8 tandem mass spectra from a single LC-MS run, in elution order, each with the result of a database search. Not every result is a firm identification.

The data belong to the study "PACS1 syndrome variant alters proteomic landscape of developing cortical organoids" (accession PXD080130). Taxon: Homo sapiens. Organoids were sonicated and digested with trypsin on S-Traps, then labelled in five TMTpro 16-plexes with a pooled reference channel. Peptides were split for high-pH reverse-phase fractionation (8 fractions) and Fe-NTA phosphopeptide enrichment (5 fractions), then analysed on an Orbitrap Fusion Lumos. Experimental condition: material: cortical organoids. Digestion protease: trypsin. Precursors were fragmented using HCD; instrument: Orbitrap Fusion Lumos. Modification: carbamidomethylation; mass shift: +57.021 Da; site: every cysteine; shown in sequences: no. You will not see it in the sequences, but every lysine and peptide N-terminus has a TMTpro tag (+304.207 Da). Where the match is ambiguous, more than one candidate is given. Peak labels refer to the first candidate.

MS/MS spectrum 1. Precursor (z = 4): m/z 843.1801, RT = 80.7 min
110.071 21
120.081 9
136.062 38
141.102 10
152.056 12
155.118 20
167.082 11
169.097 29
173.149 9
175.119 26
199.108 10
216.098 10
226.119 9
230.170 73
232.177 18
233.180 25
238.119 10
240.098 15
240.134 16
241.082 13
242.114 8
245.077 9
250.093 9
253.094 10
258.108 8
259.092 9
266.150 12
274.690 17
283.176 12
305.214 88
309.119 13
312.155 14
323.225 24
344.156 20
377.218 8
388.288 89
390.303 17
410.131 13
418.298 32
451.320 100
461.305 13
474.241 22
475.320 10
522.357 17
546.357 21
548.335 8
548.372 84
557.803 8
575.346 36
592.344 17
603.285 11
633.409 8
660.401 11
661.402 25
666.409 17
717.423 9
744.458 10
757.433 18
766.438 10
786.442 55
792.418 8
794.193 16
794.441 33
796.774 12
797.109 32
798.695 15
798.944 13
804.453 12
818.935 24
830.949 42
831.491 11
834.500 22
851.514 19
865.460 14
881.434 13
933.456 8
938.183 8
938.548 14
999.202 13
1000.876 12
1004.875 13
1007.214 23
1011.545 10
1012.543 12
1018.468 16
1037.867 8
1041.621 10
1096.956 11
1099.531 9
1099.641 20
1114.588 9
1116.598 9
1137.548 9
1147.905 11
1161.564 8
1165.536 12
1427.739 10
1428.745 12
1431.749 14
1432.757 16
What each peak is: {"175.119": "y1", "474.241": "y4", "603.285": "y5", "830.949": "y12^2+", "418.298": "b1", "475.320": "b2", "546.357": "b3", "660.401": "b5", "717.423": "b6", "865.460": "y13-H3PO4^2+", "786.442": "b7-H3PO4", "1012.543": "b9-H3PO4", "390.303": "a1", "305.214": "tag ion"}
Match: LGAGGGS(ph)PEKS(ph)PSAQELKEQGNR (90%); LGAGGGS(ph)PEKSPS(ph)AQELKEQGNR (5%)
Localization is not certain.
Order not shown by the fragments: S7-S11, P12-K18, Q20-N22

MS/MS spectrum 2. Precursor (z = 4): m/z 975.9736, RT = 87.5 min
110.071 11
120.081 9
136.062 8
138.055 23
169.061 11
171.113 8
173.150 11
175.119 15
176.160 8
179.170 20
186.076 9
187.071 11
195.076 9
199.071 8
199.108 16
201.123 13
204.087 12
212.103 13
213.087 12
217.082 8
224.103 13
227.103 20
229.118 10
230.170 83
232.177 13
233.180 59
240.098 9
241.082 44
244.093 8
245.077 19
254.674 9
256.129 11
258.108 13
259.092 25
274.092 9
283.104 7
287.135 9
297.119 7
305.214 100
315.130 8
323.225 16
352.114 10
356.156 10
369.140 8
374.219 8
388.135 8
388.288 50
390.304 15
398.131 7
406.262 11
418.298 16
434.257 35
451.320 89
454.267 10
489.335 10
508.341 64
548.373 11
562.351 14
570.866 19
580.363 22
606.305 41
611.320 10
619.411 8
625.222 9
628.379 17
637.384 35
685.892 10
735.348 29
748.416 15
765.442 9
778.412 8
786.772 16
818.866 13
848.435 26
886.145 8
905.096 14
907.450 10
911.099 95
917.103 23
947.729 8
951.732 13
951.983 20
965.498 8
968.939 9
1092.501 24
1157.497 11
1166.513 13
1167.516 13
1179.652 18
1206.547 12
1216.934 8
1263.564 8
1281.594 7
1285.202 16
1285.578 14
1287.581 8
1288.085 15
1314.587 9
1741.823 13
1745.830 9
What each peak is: {"451.320": "y1", "580.363": "y2", "570.866": "y4^2+", "628.379": "y5^2+", "685.892": "y6^2+", "434.257": "b1", "606.305": "b3", "735.348": "b4", "848.435": "b5", "1092.501": "b7", "1206.547": "b8", "1263.564": "b9", "562.351": "y2-H2O", "406.262": "a1", "120.081": "immonium F", "305.214": "tag ion"}
Match: EGDELEDNGKNFYES(ph)DDDQKEK (65%); EGDELEDNGKNFY(ph)ESDDDQKEK (30%)
Localization is not certain.

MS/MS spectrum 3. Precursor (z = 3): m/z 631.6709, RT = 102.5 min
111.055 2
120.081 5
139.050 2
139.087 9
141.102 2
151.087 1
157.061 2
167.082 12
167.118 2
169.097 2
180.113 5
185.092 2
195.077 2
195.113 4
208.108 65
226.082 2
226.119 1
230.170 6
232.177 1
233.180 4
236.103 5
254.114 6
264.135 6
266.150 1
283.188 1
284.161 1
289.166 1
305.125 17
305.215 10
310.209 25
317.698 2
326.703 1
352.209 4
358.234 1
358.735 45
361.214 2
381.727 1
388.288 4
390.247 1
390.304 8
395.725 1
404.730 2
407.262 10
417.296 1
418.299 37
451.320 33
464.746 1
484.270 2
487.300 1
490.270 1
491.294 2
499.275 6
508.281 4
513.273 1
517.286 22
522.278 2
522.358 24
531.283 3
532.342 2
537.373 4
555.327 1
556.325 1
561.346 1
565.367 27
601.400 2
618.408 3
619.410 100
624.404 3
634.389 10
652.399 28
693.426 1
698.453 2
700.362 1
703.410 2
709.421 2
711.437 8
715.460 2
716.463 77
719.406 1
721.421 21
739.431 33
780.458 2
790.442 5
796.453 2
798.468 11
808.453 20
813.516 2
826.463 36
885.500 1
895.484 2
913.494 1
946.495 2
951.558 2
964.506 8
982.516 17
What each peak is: {"451.320": "y1", "522.358": "y2", "619.410": "y3", "310.209": "y3^2+", "716.463": "y4", "358.735": "y4^2+", "813.516": "y5", "407.262": "y5^2+", "418.299": "b1", "565.367": "b2", "652.399": "b3", "739.431": "b4", "826.463": "b5", "913.494": "b6", "601.400": "y3-H2O", "698.453": "y4-H2O", "634.389": "b3-H2O", "721.421": "b4-H2O", "808.453": "b5-H2O", "895.484": "b6-H2O", "982.516": "b7-H3PO4", "390.304": "a1", "537.373": "a2", "624.404": "a3", "711.437": "a4", "798.468": "a5", "885.500": "a6", "141.102": "internal-PA-CO", "167.118": "internal-PP-CO", "169.097": "internal-PA", "195.113": "internal-PP", "266.150": "internal-PPA", "120.081": "immonium F", "305.215": "tag ion"}
Match: LFSSSSS(ph)PPPAK (98%)
Order not shown by the fragments: none

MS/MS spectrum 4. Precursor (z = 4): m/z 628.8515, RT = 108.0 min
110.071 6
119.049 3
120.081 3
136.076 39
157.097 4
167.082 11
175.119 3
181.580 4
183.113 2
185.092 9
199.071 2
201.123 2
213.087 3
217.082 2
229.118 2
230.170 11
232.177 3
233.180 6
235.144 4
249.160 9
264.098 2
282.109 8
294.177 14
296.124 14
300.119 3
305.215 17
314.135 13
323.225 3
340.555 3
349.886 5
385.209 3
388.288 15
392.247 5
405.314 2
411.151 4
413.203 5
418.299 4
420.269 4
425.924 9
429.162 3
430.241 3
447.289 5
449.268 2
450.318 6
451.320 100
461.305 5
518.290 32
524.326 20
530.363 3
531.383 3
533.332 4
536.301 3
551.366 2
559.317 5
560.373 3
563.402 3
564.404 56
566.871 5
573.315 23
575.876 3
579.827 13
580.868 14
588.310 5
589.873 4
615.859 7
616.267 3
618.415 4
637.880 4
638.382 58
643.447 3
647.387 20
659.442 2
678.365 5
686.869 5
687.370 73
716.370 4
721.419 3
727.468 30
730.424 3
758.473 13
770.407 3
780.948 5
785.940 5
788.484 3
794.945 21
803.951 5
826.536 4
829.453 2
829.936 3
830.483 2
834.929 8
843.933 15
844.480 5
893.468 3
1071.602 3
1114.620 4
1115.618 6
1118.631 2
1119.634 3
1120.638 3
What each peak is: {"451.320": "y1", "564.404": "y2", "727.468": "y3", "826.536": "y4", "392.247": "b1", "449.268": "b2", "616.267": "b3", "573.315": "b5^2+", "687.370": "b7^2+", "843.933": "b10^2+", "893.468": "b11^2+", "518.290": "b3-H3PO4", "524.326": "b5-H3PO4^2+", "580.868": "b6-H3PO4^2+", "638.382": "b7-H3PO4^2+", "678.365": "b7-H2O^2+", "730.424": "b9-H3PO4^2+", "770.407": "b9-H2O^2+", "794.945": "b10-H3PO4^2+", "834.929": "b10-H2O^2+", "844.480": "b11-H3PO4^2+", "157.097": "internal-PS-CO", "167.082": "internal-PS-H2O", "185.092": "internal-PS", "199.071": "internal-SE-H2O", "201.123": "internal-LD-CO", "213.087": "internal-DP", "217.082": "internal-SE", "229.118": "internal-LD", "282.109": "internal-DPS-H2O", "296.124": "internal-PSE-H2O", "300.119": "internal-DPS", "314.135": "internal-PSE", "413.203": "internal-LDPS", "429.162": "internal-DPSE", "530.363": "internal-PK", "643.447": "internal-PKL", "758.473": "internal-PKLD", "136.076": "immonium Y", "305.215": "tag ion"}
Match: SGS(ph)PKLDPSEVYLK (99%)
Order not shown by the fragments: P4-K5, L6-D7, P8-E10

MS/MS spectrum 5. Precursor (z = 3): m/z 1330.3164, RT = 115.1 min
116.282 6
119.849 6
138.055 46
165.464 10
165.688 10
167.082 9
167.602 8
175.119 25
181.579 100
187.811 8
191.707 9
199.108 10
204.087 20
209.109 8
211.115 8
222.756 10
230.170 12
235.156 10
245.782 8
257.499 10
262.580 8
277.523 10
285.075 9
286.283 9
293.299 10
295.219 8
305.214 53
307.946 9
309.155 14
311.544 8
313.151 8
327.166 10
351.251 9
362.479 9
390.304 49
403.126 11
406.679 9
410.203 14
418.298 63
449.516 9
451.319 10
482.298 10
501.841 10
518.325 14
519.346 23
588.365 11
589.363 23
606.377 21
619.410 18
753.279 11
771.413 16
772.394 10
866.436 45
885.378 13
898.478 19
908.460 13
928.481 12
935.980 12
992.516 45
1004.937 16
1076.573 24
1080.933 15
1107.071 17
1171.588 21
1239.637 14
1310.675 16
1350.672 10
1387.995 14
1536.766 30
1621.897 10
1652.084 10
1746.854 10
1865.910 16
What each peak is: {"175.119": "y1", "866.436": "y7", "1076.573": "y9", "1239.637": "y10", "1310.675": "y11", "1536.766": "y13", "992.516": "y17^2+", "1107.071": "y19^2+", "1171.588": "y20^2+", "418.298": "b1", "519.346": "b2", "606.377": "b3", "211.115": "y3-H2O^2+", "588.365": "b3-H2O", "390.304": "a1", "309.155": "internal-QTP-H2O", "327.166": "internal-QTP", "305.214": "tag ion"}
Match: ITSVS(ph)TGNLCTEEQTPPPRPEAYPIPTQTYTR (50%); ITSVST(ph)GNLCTEEQTPPPRPEAYPIPTQTYTR (35%)
Localization is not certain.

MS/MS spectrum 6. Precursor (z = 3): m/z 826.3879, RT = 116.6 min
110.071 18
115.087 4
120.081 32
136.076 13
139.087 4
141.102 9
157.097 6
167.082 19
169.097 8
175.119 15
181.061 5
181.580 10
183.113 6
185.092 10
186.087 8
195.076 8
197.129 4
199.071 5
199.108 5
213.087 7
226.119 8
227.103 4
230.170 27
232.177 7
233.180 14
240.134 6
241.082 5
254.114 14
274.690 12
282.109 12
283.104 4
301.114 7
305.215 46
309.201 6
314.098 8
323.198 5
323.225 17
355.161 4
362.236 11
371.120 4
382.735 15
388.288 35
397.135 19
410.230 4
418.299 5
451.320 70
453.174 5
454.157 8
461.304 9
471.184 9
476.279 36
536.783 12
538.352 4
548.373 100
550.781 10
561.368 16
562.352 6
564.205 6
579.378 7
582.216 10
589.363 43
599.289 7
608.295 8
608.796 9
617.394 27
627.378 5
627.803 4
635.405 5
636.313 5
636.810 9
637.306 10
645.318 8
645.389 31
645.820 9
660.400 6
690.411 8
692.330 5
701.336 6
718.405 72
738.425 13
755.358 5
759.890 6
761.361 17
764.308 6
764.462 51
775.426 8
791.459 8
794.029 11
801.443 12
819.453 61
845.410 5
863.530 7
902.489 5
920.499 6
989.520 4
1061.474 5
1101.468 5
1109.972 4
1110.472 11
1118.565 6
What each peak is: {"451.320": "y1", "548.373": "y2", "274.690": "y2^2+", "362.236": "b1", "476.279": "b2", "589.363": "b3", "718.405": "b4", "819.453": "b5", "920.499": "b6", "617.394": "y3-H3PO4", "309.201": "y3-H3PO4^2+", "764.462": "y4-H3PO4", "845.410": "y4-NH3", "382.735": "y4-H3PO4^2+", "863.530": "y5-H3PO4", "801.443": "b5-H2O", "902.489": "b6-H2O", "989.520": "b7-H3PO4", "1118.565": "b8-H3PO4", "561.368": "a3", "690.411": "a4", "791.459": "a5", "186.087": "internal-GQ", "301.114": "internal-DGQ", "120.081": "immonium F", "305.215": "tag ion"}
Match: GNIETTS(ph)EDGQVFS(ph)PK (95%)
Order not shown by the fragments: S7-S14

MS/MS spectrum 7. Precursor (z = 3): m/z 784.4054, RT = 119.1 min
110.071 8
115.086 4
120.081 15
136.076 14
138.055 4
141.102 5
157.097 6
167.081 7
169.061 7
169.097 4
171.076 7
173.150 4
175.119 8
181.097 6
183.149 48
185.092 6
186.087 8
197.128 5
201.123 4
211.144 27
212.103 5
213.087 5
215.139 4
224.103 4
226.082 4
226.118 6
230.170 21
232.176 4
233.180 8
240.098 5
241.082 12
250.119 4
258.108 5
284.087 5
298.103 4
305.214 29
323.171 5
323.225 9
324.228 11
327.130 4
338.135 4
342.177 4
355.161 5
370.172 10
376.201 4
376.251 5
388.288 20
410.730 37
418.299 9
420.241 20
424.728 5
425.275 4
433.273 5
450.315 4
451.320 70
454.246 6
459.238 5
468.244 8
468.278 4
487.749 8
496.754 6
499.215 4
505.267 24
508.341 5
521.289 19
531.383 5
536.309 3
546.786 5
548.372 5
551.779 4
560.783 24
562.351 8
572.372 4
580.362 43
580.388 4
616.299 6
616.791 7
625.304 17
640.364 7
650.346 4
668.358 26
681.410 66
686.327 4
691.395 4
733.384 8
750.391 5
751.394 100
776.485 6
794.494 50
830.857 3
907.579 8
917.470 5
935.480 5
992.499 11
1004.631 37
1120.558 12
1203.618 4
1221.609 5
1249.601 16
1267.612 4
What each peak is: {"451.320": "y1", "580.362": "y2", "681.410": "y3", "794.494": "y4", "907.579": "y5", "1004.631": "y6", "420.241": "b1", "521.289": "b2", "668.358": "b3", "562.351": "y2-H2O", "776.485": "y4-H2O", "650.346": "b3-H2O", "751.394": "b4-H3PO4", "935.480": "b6-H3PO4", "992.499": "b7-H3PO4", "1120.558": "b8-H3PO4", "1249.601": "b9-H3PO4", "640.364": "a3", "157.097": "internal-PS-CO", "167.081": "internal-PS-H2O", "183.149": "internal-PI-CO", "185.092": "internal-PS", "186.087": "internal-GQ", "197.128": "internal-LT-H2O", "211.144": "internal-PI", "215.139": "internal-LT", "240.098": "internal-QE-H2O", "258.108": "internal-QE", "324.228": "internal-PIL", "355.161": "internal-QEP", "370.172": "internal-PSGQ", "425.275": "internal-PILT", "468.244": "internal-QEPI", "499.215": "internal-PSGQE", "120.081": "immonium F", "305.214": "tag ion"}
Match: DTFT(ph)PSGQEPILTEK (99%)
Order not shown by the fragments: T4-E9

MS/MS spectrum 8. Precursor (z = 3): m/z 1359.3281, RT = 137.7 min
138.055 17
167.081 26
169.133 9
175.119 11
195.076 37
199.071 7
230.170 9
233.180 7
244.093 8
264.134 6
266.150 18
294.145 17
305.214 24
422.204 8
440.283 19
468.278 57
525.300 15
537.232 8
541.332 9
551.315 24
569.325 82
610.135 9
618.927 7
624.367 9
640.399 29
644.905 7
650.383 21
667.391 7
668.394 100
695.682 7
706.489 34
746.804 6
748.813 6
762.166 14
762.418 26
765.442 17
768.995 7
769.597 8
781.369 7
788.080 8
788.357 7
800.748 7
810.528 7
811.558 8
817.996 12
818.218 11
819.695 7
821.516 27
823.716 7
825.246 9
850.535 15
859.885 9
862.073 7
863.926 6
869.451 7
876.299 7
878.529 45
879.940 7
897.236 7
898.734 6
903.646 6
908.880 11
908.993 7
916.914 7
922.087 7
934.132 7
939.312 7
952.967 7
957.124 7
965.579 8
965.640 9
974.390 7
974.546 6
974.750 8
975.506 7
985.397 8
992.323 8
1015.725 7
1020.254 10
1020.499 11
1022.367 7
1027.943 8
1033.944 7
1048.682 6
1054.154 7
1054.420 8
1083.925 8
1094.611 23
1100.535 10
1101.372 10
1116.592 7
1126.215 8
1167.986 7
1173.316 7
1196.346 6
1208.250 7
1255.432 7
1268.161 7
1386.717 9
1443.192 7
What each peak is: {"175.119": "y1", "706.489": "y3", "821.516": "y4", "1094.611": "y7", "1386.717": "y9", "468.278": "b1", "569.325": "b2", "668.394": "b3", "765.442": "b4", "878.529": "b5", "551.315": "b2-H2O", "650.383": "b3-H2O", "440.283": "a1", "541.332": "a2", "640.399": "a3", "850.535": "a5", "305.214": "tag ion"}
Match: YTVPLPS(ph)PVQDSENLSGESGTFYEGTDDKVR (70%); YTVPLPSPVQDS(ph)ENLSGESGTFYEGTDDKVR (5%)
Localization is not certain.